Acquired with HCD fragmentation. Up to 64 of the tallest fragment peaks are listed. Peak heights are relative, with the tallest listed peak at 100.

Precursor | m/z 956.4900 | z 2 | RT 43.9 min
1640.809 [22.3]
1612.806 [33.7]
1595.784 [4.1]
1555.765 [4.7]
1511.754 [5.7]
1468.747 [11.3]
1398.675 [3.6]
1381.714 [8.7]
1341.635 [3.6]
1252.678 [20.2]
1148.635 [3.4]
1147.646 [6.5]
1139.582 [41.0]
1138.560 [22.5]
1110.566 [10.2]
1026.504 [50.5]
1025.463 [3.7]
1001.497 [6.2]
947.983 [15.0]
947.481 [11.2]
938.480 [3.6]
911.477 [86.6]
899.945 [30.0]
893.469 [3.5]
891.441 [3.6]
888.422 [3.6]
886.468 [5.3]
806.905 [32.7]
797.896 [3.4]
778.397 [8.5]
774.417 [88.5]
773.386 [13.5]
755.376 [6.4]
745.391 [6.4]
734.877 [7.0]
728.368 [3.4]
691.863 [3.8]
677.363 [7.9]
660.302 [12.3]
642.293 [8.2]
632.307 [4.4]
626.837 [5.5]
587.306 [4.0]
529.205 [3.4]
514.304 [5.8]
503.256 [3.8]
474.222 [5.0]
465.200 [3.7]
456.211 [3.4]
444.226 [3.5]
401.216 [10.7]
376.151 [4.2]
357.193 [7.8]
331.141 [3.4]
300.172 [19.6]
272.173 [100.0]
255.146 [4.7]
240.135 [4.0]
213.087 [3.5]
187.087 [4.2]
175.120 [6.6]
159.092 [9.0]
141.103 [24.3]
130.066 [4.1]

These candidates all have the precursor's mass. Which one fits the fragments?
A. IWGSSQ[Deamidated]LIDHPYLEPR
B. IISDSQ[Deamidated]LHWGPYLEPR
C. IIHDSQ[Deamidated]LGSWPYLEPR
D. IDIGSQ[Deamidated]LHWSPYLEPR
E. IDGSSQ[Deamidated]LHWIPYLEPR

A fits best. Matching the b and y ions to the spectrum gives 29 for A, 11 for B, 11 for C, 12 for D and 12 for E.

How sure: secure
Peak annotations:
272.173: y2
774.417: y6
911.477: y7
1026.504: y8
1139.582: y9
1612.806: y14
806.905: y14^2+
899.945: y15^2+
1138.560: b10
1640.809: b14
1252.678: y10
300.172: b2
947.983: prec-18^2+ M+1
773.386: b7
660.302: b6
1468.747: y12
947.481: prec-18^2+
401.216: y3
1110.566: a10
159.092: imm W
1381.714: y11
778.397: y13^2+
642.293: b6-18
677.363: y5
357.193: b3
734.877: y12^2+
175.120: y1
745.391: a7
755.376: b7-18
1001.497: b9
514.304: y4
1511.754: b13
626.837: y10^2+
886.468: b8
255.146: y2-17
632.307: a6
1595.784: y14-17
1398.675: b12
893.469: y7-18
444.226: b4
797.896: y14-18^2+
331.141: internal-WGS